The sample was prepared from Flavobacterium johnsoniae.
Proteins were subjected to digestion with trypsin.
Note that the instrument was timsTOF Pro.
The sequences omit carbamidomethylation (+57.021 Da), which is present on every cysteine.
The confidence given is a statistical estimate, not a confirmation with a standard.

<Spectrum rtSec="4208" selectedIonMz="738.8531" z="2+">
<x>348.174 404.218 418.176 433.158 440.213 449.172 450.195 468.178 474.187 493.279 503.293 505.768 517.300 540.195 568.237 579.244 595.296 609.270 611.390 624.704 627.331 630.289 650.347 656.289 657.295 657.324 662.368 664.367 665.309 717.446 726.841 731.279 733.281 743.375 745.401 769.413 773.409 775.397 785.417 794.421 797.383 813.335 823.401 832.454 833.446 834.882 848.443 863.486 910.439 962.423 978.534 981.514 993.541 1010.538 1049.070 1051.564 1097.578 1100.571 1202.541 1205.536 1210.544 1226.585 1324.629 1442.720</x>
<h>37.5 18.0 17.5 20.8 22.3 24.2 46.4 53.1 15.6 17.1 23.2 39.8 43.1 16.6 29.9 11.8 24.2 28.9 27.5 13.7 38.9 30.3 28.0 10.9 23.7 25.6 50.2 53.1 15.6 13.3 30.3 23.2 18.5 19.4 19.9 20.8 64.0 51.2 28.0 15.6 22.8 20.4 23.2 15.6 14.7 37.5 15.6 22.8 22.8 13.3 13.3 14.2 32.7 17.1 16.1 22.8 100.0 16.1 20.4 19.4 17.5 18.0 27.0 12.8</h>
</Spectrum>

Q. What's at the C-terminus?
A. Residue: lysine (K).

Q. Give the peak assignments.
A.
1097.58 y9
664.37 y5
775.40 y6-NH3
517.30 y4
505.77 y8(2+)
657.32 y11(2+)
449.17 b4-H2O
813.34 b7
1202.54 b10
404.22 y3
1226.59 y10
1010.54 y8

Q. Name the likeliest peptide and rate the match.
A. YSESFAQFLEQK [firm, 99%]

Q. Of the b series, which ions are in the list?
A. b7 and b10.